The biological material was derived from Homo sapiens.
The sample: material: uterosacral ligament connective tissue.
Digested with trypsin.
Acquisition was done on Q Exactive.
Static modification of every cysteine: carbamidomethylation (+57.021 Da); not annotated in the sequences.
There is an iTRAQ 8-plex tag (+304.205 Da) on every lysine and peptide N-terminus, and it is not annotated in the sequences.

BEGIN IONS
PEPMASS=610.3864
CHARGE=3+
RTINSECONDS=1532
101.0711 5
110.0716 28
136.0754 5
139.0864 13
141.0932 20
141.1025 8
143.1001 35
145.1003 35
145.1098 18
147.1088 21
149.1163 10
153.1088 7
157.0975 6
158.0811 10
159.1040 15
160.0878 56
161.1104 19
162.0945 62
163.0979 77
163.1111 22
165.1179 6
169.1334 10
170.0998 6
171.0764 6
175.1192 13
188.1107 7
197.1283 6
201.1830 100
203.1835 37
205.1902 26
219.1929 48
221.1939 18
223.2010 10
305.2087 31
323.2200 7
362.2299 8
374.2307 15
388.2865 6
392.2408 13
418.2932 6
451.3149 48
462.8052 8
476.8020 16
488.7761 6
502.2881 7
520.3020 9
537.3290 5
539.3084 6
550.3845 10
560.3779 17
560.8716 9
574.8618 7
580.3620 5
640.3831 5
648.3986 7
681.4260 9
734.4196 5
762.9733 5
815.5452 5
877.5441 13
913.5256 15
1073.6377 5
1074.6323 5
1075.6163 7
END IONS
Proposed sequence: SQKPVMVK - 90%
Modified residues: only the fixed ones
Calculated monoisotopic mass: 1828.1373 Da
Precursor error: +0.1 ppm
Share of listed intensity explained: 16%
Cleavages seen: 6 of 7
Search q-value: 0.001
Source protein: Large ribosomal subunit protein eL28 (RPL28, P46779)
Protein positions: 120-127
Taxon: Homo sapiens
Observed mass: 1828.137 Da
Order taken from the database: P4-V5
Labelled peaks:
451.31 → y1
550.38 → y2
681.43 → y3
877.54 → y5
392.24 → b1
520.30 → b2
476.80 → b3²⁺
574.86 → b5²⁺
640.38 → b6²⁺
502.29 → b2-H2O
101.07 → Imm-Q
305.21 → whole tag